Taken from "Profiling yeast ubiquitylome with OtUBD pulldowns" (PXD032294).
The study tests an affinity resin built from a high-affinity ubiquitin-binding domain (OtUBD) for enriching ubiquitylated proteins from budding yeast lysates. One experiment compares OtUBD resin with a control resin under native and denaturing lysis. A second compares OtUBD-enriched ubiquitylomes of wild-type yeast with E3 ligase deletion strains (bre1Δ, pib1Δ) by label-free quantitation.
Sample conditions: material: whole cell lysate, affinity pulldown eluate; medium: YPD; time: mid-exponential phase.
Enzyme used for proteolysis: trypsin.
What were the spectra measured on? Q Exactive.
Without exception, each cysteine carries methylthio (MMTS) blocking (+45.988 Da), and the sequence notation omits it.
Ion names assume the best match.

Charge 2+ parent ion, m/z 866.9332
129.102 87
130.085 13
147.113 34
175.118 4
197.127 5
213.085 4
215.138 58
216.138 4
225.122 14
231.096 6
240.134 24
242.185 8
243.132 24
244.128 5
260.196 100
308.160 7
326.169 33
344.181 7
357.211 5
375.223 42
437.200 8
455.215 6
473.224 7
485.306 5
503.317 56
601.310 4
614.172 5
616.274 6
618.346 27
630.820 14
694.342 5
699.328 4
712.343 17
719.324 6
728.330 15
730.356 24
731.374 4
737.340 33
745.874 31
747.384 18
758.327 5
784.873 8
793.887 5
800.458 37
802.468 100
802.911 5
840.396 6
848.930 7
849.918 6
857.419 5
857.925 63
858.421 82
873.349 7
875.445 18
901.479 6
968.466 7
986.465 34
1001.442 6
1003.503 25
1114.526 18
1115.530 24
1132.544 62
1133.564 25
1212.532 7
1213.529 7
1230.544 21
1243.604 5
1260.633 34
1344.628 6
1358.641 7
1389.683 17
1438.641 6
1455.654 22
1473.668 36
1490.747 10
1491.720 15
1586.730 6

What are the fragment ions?
147.113 (y1 +K) | 260.196 (y2 +L) | 375.223 (y3 +D) | 503.317 (y4 +K) | 618.346 (y5 +D) | 747.384 (y6 +E) | 875.445 (y7 +Q) | 1003.503 (y8 +Q) | 1132.544 (y9 +E) | 1260.633 (y10 +K) | 630.820 (y10²⁺) | 1389.683 (y11 +E) | 1490.747 (y12 +T) | 745.874 (y12²⁺) | 243.132 (b2 +EL) | 344.181 (b3 +T) | 473.224 (b4 +E) | 601.310 (b5 +K) | 730.356 (b6 +E) | 858.421 (b7 +Q) | 986.465 (b8 +Q) | 1115.530 (b9 +E) | 1230.544 (b10 +D) | 1358.641 (b11 +K) | 1473.668 (b12 +D) | 737.340 (b12²⁺) | 1586.730 (b13 +L) | 793.887 (b13²⁺) | 129.102 (y1-H2O) | 130.085 (y1-NH3) | 242.185 (y2-H2O) | 357.211 (y3-H2O) | 485.306 (y4-H2O) | 857.419 (y7-H2O) | 1114.526 (y9-H2O) | 1243.604 (y10-NH3) | 225.122 (b2-H2O) | 326.169 (b3-H2O) | 455.215 (b4-H2O) | 712.343 (b6-H2O) | 840.396 (b7-H2O) | 968.466 (b8-H2O) | 1212.532 (b10-H2O) | 1213.529 (b10-NH3) | 1455.654 (b12-H2O) | 728.330 (b12-H2O²⁺) | 784.873 (b13-H2O²⁺) | 215.138 (a2) | 857.925 (precursor-H2O²⁺) | 213.085 (internal-TE-H2O) | 231.096 (internal-TE) | 244.128 (internal-DK)

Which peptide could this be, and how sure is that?
ELTEKEQQEDKDLK
Match confidence: 99%
Alternative assignments: none

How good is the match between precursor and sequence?
From the calculated m/z, 866.9336, an error of -0.5 ppm follows.

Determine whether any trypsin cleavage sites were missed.
2 missed: after K5 and K11.

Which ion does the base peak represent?
The m/z 260.196 peak is y2, meaning the last 2 residues (LK), charge 1+.